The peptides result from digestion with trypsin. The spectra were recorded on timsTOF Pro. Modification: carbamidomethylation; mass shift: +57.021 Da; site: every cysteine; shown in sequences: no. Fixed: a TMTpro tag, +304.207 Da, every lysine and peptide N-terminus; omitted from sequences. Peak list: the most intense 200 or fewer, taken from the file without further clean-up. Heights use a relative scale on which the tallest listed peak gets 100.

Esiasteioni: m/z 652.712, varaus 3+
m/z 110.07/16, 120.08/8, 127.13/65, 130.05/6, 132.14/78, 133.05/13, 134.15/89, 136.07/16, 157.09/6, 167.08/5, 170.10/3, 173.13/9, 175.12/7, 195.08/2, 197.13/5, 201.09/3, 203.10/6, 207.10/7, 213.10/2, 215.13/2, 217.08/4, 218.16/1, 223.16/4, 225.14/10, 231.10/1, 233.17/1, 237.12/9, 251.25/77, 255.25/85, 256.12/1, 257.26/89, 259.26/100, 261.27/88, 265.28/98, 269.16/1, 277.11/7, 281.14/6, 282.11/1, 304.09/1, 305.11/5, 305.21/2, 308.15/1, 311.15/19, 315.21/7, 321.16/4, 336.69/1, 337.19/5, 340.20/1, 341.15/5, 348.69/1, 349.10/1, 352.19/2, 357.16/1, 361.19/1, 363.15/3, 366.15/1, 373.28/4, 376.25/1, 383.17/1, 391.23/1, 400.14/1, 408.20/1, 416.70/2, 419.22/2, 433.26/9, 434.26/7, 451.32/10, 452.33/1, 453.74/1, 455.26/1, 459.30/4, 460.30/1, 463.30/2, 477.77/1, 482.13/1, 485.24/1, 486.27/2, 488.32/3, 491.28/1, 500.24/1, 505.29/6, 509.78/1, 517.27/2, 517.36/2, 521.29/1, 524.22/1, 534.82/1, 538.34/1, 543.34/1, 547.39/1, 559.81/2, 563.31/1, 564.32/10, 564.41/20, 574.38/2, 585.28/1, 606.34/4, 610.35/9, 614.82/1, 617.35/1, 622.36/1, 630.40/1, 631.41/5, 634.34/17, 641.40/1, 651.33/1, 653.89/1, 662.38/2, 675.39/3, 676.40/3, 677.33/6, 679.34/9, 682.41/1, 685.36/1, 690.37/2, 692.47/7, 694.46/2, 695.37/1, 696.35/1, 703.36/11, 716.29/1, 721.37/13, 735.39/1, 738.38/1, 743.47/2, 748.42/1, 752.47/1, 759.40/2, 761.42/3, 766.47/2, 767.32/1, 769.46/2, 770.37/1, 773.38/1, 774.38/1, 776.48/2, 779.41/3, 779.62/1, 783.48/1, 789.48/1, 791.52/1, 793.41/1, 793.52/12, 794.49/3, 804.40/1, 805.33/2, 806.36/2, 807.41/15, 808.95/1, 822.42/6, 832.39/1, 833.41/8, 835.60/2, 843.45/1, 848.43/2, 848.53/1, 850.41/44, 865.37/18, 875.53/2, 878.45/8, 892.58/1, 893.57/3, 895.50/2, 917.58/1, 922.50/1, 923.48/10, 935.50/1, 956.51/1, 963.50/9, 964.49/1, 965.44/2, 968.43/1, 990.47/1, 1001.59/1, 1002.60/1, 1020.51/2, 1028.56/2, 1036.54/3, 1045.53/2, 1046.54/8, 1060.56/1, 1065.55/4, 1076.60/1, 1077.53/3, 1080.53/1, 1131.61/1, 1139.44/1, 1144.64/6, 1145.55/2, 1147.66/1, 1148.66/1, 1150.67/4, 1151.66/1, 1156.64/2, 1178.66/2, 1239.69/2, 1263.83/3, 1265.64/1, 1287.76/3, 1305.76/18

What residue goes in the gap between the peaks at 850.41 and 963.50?
Gap: 113.09 | Match: leucine or isoleucine (L/I) | Residue mass: 113.08

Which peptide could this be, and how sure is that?
#1 EAESELTVTQLK, 0.99

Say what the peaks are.
451.32 y1 | 564.41 y2 | 692.47 y3 | 793.52 y4 | 892.58 y5 | 505.29 b2 | 634.34 b3 | 721.37 b4 | 850.41 b5 | 963.50 b6 | 776.48 y4-17 | 1305.76 y9-17 | 703.36 b4-18 | 1046.54 b7-18 | 606.34 a3 | 822.42 a5 | 935.50 a6 | 127.13 reporter ion | 132.14 reporter ion | 134.15 reporter ion

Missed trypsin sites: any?
None.

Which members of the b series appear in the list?
b2, b3, b4, b5 and b6.

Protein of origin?
Kanadaptin (Slc4a1ap, G3GW95), residues 228 to 239.